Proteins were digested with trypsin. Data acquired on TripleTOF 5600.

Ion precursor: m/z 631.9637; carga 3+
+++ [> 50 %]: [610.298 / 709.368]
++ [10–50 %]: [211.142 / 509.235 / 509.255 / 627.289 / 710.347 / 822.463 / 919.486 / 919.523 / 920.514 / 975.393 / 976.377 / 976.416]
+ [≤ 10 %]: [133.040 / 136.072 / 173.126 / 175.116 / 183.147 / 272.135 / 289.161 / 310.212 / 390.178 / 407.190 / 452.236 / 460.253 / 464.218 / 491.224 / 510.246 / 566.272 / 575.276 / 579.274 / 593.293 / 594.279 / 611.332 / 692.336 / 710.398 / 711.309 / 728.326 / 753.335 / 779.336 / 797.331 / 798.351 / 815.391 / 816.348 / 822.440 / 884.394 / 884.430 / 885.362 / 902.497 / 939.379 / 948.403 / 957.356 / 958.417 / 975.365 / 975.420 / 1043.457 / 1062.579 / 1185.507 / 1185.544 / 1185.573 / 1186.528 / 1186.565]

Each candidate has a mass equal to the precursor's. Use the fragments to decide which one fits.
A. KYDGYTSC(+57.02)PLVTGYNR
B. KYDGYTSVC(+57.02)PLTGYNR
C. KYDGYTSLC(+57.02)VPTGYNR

Answer A: KYDGYTSC(+57.02)PLVTGYNR. Matched fragment ions of the b and y series: 14 for A, 8 for B and 9 for C.

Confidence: 99%
Annotation: 175.116 [y1]; 289.161 [y2]; 509.255 [y4]; 610.298 [y5]; 709.368 [y6]; 822.440 [y7]; 919.486 [y8]; 460.253 [y8++]; 407.190 [b3]; 464.218 [b4]; 627.289 [b5]; 728.326 [b6]; 975.393 [b8]; 1185.507 [b10]; 272.135 [y2-NH3]; 692.336 [y6-NH3]; 575.276 [y10-NH3++]; 711.309 [b6-NH3]; 797.331 [b7-H2O]; 211.142 [internal-PL]; 310.212 [internal-PLV]